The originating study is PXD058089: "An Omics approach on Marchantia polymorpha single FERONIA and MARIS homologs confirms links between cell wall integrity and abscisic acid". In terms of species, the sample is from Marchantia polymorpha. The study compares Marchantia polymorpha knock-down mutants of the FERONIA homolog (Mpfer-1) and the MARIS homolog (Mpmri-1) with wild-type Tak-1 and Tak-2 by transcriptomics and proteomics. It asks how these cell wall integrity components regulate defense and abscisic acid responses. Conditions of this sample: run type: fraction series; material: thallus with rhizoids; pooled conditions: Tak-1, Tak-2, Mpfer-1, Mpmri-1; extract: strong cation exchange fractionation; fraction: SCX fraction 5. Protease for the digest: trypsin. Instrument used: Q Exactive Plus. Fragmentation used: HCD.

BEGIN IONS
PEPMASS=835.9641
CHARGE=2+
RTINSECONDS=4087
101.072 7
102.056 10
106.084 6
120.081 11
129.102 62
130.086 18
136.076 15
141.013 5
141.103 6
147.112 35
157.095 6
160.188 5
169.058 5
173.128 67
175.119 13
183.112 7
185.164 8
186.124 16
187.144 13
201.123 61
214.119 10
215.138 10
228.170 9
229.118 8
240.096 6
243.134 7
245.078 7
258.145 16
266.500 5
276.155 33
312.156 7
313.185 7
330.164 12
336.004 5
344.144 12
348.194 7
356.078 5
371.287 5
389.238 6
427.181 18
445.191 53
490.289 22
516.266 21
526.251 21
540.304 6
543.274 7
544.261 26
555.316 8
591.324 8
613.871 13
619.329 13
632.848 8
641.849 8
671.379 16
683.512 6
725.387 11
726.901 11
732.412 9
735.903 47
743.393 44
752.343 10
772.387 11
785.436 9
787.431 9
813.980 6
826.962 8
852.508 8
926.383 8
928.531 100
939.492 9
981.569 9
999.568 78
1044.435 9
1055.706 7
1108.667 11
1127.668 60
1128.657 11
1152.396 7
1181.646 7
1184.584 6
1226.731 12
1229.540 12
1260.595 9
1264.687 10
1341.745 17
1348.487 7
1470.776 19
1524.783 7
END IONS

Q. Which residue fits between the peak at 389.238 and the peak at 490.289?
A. The residue mass of threonine (T) is 101.048, which matches the gap of 101.051.

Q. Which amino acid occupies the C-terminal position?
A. Lysine (K).

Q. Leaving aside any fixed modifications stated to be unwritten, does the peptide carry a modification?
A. No.

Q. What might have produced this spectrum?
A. TVEDVKAPVIETIEK, probability 0.99

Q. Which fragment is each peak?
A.
* 147.112 = y1
* 276.155 = y2
* 389.238 = y3
* 490.289 = y4
* 619.329 = y5
* 732.412 = y6
* 928.531 = y8
* 999.568 = y9
* 1127.668 = y10
* 1226.731 = y11
* 613.871 = y11^2
* 1341.745 = y12
* 671.379 = y12^2
* 735.903 = y13^2
* 785.436 = y14^2
* 201.123 = b2
* 330.164 = b3
* 445.191 = b4
* 544.261 = b5
* 743.393 = b7
* 1181.646 = b11
* 591.324 = b11^2
* 641.849 = b12^2
* 129.102 = y1-H2O
* 130.086 = y1-NH3
* 258.145 = y2-H2O
* 981.569 = y9-H2O
* 726.901 = y13-H2O^2
* 183.112 = b2-H2O
* 312.156 = b3-H2O
* 427.181 = b4-H2O
* 526.251 = b5-H2O
* 725.387 = b7-H2O
* 1264.687 = b12-H2O
* 632.848 = b12-H2O^2
* 173.128 = a2
* 516.266 = a5
* 826.962 = parent-H2O^2
* 187.144 = TI-CO internal
* 215.138 = TI internal
* 228.170 = VK internal
* 229.118 = VE internal
* 243.134 = IE internal
* 245.078 = ED internal
* 344.144 = VED internal
* 540.304 = PVIET internal
* 102.056 = imm(E)